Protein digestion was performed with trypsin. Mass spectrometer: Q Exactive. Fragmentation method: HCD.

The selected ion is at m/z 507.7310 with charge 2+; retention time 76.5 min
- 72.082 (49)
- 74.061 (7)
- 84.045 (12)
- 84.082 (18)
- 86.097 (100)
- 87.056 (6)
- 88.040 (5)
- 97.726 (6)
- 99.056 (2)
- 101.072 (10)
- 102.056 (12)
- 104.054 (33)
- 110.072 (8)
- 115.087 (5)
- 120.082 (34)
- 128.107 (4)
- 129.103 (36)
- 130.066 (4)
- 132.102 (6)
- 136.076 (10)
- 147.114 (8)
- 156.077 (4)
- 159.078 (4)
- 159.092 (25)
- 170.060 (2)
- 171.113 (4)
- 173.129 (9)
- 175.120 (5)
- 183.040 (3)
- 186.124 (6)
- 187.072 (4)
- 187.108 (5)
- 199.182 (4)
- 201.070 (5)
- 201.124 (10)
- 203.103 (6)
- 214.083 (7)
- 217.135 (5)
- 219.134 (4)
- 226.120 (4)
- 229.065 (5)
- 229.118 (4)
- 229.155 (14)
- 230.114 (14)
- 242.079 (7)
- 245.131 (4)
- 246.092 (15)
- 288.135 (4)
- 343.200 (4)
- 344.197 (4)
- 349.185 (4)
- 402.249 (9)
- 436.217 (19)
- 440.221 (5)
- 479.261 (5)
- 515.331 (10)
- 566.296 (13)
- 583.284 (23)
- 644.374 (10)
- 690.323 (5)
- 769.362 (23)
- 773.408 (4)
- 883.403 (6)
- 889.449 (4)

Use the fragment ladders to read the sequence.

The precursor is at m/z 507.7310, its charge is 2+, and its neutral mass is 1013.447 Da.

y ions in order from the C-terminus, measured from water plus a proton (19.018):
y1 175.120: +156.102 = R
y3 349.185: +174.065 = a mass that would fit S + S
y4 436.217: +87.032 = S
y5 583.284: +147.067 = F
y6 769.362: +186.078 = W
y7 883.403: +114.041 = N
Difference between MH+ and the last y ion: 131.05 = M

So far the sequence reads MNWFS[gap 174.065]R, with masses in place of the unread parts.

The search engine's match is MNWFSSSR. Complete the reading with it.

174.065: SS, 174.064 by calculation
The whole peptide comes to 1013.439 Da, against 1013.447 measured.

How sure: very strong
Peak identities: 120.082 is imm F; 104.054 is imm M; 159.092 is imm W; 769.362 is y6+; 583.284 is y5+; 436.217 is y4+; 246.092 is b2+; 883.403 is y7+; 87.056 is imm N; 229.065 is b2-NH3+; 175.120 is y1+; 349.185 is y3+